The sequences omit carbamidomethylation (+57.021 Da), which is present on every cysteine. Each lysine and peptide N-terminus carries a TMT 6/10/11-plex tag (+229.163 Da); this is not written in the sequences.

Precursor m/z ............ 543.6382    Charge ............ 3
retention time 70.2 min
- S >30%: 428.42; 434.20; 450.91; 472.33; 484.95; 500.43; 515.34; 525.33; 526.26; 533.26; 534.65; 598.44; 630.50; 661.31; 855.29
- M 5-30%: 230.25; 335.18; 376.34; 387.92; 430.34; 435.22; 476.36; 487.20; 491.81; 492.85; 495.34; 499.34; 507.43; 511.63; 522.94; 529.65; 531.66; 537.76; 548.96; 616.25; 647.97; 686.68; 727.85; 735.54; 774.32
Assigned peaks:
500.43,y8 2+
484.95,b7 2+
598.44,b9 2+
661.31,y5
434.20,y3
428.42,b6 2+
533.26,y4
515.34,y4-H2O
647.97,b10 2+
387.92,y6 2+
335.18,y2
774.32,y6
537.76,parent-H2O 3+
727.85,b11 2+
435.22,y3 13C
548.96,b8 2+
Assignment: GLTEPQIQVVCR
Probability correct: 0.99
Lower-ranked matches: -
Bond coverage: 7 of 11; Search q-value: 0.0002; Source protein: Serine/threonine-protein kinase 10 (STK10, O94804); Observed mass: 1627.893 Da; Residues the ladder does not order: G1-E4, P5-Q6

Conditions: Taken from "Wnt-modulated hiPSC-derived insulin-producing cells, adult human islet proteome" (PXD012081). Source organism: Homo sapiens. Experimental condition: run type: fraction series; material: hiPSC-derived pancreatic endocrine cells and adult pancreatic islets (mixed in TMT pool); extract: basic pH reversed-phase peptide fraction. enzyme=trypsin. Mass spectrometer Orbitrap Fusion, fragmentation CID. Fragment tolerance: 0.5 m/z.